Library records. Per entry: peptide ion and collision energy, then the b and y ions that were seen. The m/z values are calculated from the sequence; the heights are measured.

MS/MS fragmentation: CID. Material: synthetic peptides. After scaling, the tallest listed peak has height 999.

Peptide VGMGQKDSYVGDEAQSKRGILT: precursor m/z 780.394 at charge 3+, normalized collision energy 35
233.150, 27 (y2)
344.229, 27 (y6++)
345.159, 13 (b4)
346.234, 13 (y3)
387.745, 54 (y7++)
402.189, 13 (b8++)
403.255, 13 (y4)
451.775, 27 (y8++)
473.218, 121 (b5)
483.721, 94 (b9++)
487.293, 391 (y9++)
533.255, 67 (b10++)
551.814, 769 (y10++)
559.356, 283 (y5)
561.766, 40 (b11++)
601.313, 162 (b6)
609.328, 108 (y11++)
619.280, 256 (b12++)
637.839, 297 (y12++)
683.801, 243 (b13++)
687.451, 459 (y6)
716.340, 229 (b7)
719.319, 189 (b14++)
768.904, 202 (y14++)
774.483, 135 (y7)
783.349, 148 (b15++)
803.372, 108 (b8)
812.420, 594 (y15++)
826.865, 54 (b16++)
869.934, 999 (y16++)
890.912, 40 (b17++)
902.542, 391 (y8)
933.981, 540 (y17++)
966.435, 621 (b9)
968.963, 135 (b18++)
973.579, 243 (y9)
998.011, 148 (y18++)
1026.521, 783 (y19++)
1054.016, 513 (b20++)
1065.503, 405 (b10)
1092.042, 94 (y20++)
1102.621, 189 (y10)
1110.557, 162 (b21++)
1120.552, 54 (y21++)
1122.525, 135 (b11)
1217.648, 40 (y11)
1237.552, 378 (b12)
1274.670, 148 (y12)
1366.594, 135 (b13)
1373.738, 27 (y13)
1437.631, 81 (b14)
1565.690, 27 (b15)

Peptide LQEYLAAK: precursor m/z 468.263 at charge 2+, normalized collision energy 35
218.150, 20 (y2)
242.150, 280 (b2)
289.187, 40 (y3)
371.193, 60 (b3)
402.271, 60 (y4)
411.721, 90 (y7++)
565.334, 110 (y5)
647.340, 20 (b5)
694.377, 999 (y6)
718.377, 20 (b6)
789.414, 20 (b7)
822.436, 60 (y7)

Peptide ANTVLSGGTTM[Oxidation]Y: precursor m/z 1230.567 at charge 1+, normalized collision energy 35
430.164, 33 (y3)
499.287, 22 (b5)
531.212, 22 (y4)
586.320, 33 (b6)
588.233, 67 (y5)
643.341, 44 (b7)
645.255, 611 (y6)
700.362, 67 (b8)
732.287, 710 (y7)
801.410, 266 (b9)
845.371, 999 (y8)
902.458, 189 (b10)
944.439, 211 (y9)
1045.487, 133 (y10)
1049.493, 522 (b11)
1159.530, 155 (y11)

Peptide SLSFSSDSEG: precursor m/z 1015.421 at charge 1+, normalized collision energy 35
435.224, 24 (b4)
494.173, 71 (y5)
522.256, 82 (b5)
581.205, 247 (y6)
609.288, 47 (b6)
724.315, 482 (b7)
728.273, 294 (y7)
811.347, 388 (b8)
815.305, 646 (y8)
940.389, 999 (b9)

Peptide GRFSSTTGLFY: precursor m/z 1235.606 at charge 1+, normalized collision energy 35
361.198, 30 (b3)
442.234, 20 (y3)
448.230, 40 (b4)
499.255, 50 (y4)
535.262, 60 (b5)
600.303, 30 (y5)
636.310, 110 (b6)
701.350, 30 (y6)
737.358, 100 (b7)
788.383, 10 (y7)
794.379, 160 (b8)
875.415, 50 (y8)
907.463, 320 (b9)
1022.483, 10 (y9)
1054.532, 999 (b10)
1178.584, 90 (y10)

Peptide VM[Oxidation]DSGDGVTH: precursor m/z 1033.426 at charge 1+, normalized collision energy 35
413.214, 759 (y4)
528.241, 50 (y5)
585.263, 270 (y6)
621.218, 130 (b6)
672.295, 999 (y7)
678.240, 160 (b7)
777.308, 559 (b8)
787.322, 699 (y8)
878.356, 480 (b9)
934.357, 150 (y9)